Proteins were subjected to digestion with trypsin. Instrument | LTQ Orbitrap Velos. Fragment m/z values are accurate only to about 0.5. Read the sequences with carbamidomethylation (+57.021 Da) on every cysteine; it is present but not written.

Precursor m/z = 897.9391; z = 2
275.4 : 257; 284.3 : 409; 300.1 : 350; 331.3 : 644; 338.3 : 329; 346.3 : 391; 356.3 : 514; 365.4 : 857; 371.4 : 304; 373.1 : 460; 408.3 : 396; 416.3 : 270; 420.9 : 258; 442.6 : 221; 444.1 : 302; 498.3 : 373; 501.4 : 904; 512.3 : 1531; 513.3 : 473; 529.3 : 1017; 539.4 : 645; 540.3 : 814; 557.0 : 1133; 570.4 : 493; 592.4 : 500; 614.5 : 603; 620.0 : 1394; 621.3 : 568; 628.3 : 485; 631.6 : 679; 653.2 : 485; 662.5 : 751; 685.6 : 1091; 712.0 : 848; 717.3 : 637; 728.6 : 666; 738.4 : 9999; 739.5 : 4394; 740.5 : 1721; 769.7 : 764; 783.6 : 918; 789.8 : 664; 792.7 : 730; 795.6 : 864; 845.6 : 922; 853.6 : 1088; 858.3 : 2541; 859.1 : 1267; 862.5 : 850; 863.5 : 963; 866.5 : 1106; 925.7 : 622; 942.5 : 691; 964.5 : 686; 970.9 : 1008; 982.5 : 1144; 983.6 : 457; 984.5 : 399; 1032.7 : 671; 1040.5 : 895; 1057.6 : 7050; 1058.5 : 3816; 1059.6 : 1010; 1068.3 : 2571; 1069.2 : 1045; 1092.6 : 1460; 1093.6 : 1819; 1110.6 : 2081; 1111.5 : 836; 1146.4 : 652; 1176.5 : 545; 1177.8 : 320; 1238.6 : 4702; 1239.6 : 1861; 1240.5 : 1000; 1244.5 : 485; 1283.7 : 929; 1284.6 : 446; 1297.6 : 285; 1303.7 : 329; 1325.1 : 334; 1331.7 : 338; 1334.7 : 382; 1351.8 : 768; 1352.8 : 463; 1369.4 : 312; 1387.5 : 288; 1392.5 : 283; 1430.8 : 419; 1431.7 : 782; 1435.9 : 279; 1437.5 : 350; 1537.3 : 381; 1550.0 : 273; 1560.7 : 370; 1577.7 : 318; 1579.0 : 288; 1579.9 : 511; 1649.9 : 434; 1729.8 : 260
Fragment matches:
365.4,y3 +FAK
512.3,y4 +F
738.4,y6 +PE
853.6,y7 +D
982.5,y8 +E
1110.6,y9 +Q
1238.6,y10 +K
620.0,y10^2
1351.8,y11 +I
712.0,y12^2 +A
373.1,b3 +WAD
444.1,b4 +A
685.6,b6 +IK
942.5,b8 +QE
1057.6,b9 +D
1283.7,b11 +PE
1430.8,b12 +F
1577.7,b13 +F
964.5,y8-H2O
1092.6,y9-H2O
1093.6,y9-NH3
1334.7,y11-NH3
539.4,b5-H2O
540.3,b5-NH3
795.6,b7-H2O
1040.5,b9-NH3
1560.7,b13-NH3
416.3,a4
529.3,a5 or b9^2
513.3,y4 13C
739.5,y6 13C
983.6,y8 13C
1058.5,b9 13C
1111.5,y9 13C
1239.6,y10 13C
1284.6,b11 13C
1352.8,y11 13C
Suggested sequence: WADAIKQEDPEFFAK
Probability: 0.99
Modified residues: none
Molecular formula: C84H119N19O25
Calculated mass: 1793.8625 Da
Precursor mass error: +0.7 ppm
Bonds covered: 10 of 14
Order not fixed by the main ion series: W1-D3, P10-E11, A14-K15